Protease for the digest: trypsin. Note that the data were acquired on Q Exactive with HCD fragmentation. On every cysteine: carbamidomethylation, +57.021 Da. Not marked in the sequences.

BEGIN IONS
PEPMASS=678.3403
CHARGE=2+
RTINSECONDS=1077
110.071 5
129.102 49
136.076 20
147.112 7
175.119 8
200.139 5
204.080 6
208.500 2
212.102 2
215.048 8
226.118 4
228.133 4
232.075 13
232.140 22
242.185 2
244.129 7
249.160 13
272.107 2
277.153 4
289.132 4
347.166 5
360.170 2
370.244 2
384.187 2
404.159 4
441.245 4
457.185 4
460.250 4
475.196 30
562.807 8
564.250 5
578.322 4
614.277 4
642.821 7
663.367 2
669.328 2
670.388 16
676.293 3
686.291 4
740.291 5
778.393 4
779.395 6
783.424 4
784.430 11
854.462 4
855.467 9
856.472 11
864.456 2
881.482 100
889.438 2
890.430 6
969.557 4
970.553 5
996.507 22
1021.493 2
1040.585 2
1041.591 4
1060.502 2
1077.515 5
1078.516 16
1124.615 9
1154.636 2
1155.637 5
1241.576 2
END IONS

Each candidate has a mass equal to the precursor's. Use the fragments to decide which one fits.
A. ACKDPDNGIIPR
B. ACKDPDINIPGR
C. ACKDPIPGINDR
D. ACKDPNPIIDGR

Final answer: D, ACKDPNPIIDGR. Ion types: b and y; matched: 11 for A, 12 for B, 11 for C and 16 for D.

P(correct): 99%
Peak identities: 175.12 [y1]; 232.14 [y2]; 347.17 [y3]; 460.25 [y4]; 670.39 [y6]; 784.43 [y7]; 881.48 [y8]; 441.25 [y8++]; 996.51 [y9]; 1124.62 [y10]; 562.81 [y10++]; 642.82 [y11++]; 232.08 [b2]; 360.17 [b3]; 475.20 [b4]; 686.29 [b6]; 864.46 [y8-NH3]; 457.19 [b4-H2O]; 204.08 [a2]; 669.33 [precursor-H2O++]; 212.10 [int(PN)]; 244.13 [int(KD)]; 289.13 [int(CK)]; 404.16 [int(CKD)]